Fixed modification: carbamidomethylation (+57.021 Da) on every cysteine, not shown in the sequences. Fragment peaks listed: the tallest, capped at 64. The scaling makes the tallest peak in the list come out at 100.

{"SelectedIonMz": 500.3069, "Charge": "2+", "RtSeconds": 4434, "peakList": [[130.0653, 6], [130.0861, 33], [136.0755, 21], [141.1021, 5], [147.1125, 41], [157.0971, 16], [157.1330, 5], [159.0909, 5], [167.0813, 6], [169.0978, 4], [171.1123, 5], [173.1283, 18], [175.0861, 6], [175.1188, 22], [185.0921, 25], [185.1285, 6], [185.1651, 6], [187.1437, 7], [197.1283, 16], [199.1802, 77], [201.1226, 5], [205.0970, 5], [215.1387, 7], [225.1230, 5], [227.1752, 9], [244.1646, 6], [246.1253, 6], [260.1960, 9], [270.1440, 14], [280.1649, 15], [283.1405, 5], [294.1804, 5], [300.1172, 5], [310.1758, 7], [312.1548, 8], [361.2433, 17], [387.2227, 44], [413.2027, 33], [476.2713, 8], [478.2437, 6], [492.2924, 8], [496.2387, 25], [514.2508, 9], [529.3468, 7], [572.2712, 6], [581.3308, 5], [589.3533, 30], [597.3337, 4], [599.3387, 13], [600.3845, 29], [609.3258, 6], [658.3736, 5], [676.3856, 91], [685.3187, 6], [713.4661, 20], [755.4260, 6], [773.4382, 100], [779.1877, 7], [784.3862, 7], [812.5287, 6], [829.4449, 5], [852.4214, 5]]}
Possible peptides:
#1 LLPSLDTLK, probability 0.99
Calculated mass: 998.6012 Da; Error: -1.9 ppm; Share of listed intensity explained: 64%
What each peak is: y1-17 130.09, y1 147.11, internal PS-28 157.10, internal PS-18 167.08, internal SL-28 173.13, internal PS 185.09, internal TL-28 187.14, internal TL-18 197.13, a2 199.18, internal SL 201.12, internal TL 215.14, b2 227.18, y2 260.20, y3 361.24, y7(2+) 387.22, internal PSLD 413.20, y4 476.27, internal PSLDT 514.25, y5 589.35, y6-18 658.37, y6 676.39, y7-18 755.43, y7 773.44

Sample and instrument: Material from Cajanus cajan was analysed. Proteolysis: trypsin. Spectrometer: Q Exactive HF.